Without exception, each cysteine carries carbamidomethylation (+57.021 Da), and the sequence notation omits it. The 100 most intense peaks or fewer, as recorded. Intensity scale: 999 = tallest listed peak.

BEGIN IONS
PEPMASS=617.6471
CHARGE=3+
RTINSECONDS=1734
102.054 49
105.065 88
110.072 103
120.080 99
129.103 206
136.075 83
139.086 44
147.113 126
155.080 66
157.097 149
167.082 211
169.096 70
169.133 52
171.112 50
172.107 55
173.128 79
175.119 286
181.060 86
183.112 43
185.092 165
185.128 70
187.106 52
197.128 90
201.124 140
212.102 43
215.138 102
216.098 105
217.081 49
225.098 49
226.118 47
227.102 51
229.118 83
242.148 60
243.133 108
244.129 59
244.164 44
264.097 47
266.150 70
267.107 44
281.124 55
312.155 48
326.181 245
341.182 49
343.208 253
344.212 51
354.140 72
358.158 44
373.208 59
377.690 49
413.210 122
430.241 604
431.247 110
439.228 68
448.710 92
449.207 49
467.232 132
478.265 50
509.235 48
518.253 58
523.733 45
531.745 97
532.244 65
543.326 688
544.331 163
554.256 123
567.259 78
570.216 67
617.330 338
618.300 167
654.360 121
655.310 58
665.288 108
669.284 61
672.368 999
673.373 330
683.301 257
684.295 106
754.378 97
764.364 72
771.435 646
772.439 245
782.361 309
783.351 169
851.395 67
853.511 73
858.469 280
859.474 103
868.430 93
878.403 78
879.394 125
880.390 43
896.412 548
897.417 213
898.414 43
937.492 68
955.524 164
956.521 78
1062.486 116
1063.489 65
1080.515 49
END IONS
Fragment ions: 175.119: y(1); 343.208: y(3); 172.107: y(3)^2; 430.241: y(4); 543.326: y(5); 672.368: y(6); 771.435: y(7); 858.469: y(8); 955.524: y(9); 478.265: y(9)^2; 201.124: b(2); 467.232: b(4); 554.256: b(5); 683.301: b(6); 782.361: b(7); 896.412: b(8); 448.710: b(8)^2; 326.181: y(3)-NH3; 413.210: y(4)-NH3; 654.360: y(6)-H2O; 183.112: b(2)-H2O; 312.155: b(3)-H2O; 665.288: b(6)-H2O; 764.364: b(7)-H2O; 878.403: b(8)-H2O; 879.394: b(8)-NH3; 1062.486: b(10)-H2O; 531.745: b(10)-H2O^2; 173.128: a(2); 439.228: a(4); 655.310: a(6); 754.378: a(7); 157.097: int PS-CO; 167.082: int PS-H2O; 169.096: int PA; 185.092: int PS; 187.106: int SV; 212.102: int NP; 215.138: int EL-CO; 217.081: int SE; 225.098: int HS; 229.118: int EV; 243.133: int EL; 267.107: int EH; 354.140: int SEH; 102.054: Imm-E; 110.072: Imm-H; 344.212: y(3) iso1; 431.247: y(4) iso1; 449.207: b(8)^2 iso1; 532.244: b(10)-H2O^2 iso1; 544.331: y(5) iso1; 673.373: y(6) iso1; 772.439: y(7) iso1; 859.474: y(8) iso1; 880.390: b(8)-NH3 iso1; 897.417: b(8) iso1; 898.414: b(8) iso2; 956.521: y(9) iso1; 1063.489: b(10)-H2O iso1
Putative peptide: LSEHSEVNPSVELSPAR [confident, 99%]
Mods: none
Chemical formula: C78H127N23O29
Monoisotopic mass: 1849.9170 Da
Precursor mass error: +1.3 ppm
Matched intensity: 75%
Bond coverage: 13 of 16
Observed mass: 1849.919 Da

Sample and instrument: Experimental condition: run type: standard. Spectra were acquired by HCD fragmentation. No biological sample was used; the peptides were synthesised.